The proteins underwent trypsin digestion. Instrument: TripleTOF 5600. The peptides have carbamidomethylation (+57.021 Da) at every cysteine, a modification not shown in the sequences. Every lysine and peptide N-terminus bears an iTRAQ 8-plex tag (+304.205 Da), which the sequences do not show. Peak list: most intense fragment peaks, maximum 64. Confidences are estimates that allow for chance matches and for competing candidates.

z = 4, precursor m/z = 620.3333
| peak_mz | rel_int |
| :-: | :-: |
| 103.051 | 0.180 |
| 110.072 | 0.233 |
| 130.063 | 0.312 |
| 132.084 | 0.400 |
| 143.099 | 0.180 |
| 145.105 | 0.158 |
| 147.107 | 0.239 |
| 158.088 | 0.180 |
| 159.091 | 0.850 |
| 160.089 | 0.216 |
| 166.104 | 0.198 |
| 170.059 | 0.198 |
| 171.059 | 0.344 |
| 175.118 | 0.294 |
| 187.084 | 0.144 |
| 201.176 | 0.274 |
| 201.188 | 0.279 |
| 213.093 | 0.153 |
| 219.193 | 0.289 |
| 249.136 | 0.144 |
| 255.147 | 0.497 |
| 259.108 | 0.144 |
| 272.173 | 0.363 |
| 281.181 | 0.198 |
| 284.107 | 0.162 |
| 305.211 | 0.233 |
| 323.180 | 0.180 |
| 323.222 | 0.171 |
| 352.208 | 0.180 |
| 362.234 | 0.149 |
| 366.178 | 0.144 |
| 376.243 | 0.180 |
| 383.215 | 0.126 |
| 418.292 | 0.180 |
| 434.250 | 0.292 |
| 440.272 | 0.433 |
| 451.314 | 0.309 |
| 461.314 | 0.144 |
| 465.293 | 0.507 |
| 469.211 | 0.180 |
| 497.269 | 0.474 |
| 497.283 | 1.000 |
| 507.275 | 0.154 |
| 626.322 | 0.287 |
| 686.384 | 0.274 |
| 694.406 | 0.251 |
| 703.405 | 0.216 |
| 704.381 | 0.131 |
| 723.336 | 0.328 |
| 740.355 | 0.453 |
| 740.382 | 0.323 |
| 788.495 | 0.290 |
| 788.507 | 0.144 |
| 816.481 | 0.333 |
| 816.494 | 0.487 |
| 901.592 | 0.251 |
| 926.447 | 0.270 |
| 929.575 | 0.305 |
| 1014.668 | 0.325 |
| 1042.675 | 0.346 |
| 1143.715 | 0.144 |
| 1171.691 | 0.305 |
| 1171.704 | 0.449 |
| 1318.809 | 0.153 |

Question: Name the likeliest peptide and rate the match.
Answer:
* RNQLLLEFSFWNEPQPR, 99%

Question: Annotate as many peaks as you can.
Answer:
immonium W 159.091
y1 175.118
y2-NH3 255.147
y2 272.173
tag ion 305.211
b3²⁺ 352.208
b1 461.314
b5²⁺ 465.293
y4 497.283
y5 626.322
b3-NH3 686.384
b9-H2O²⁺ 694.406
b3 703.405
y6-NH3 723.336
y6 740.355
a4 788.495
b4 816.494
y7 926.447
b5 929.575
a6 1014.668
b6 1042.675
a7 1143.715
b7 1171.704

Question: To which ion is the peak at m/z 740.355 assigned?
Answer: m/z: 740.355 | Ion: y6 | Description: the last 6 residues (NEPQPR), charge 1+

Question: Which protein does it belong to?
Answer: Protein NipSnap homolog 1 (Nipsnap1, O55125), residues 163 to 179.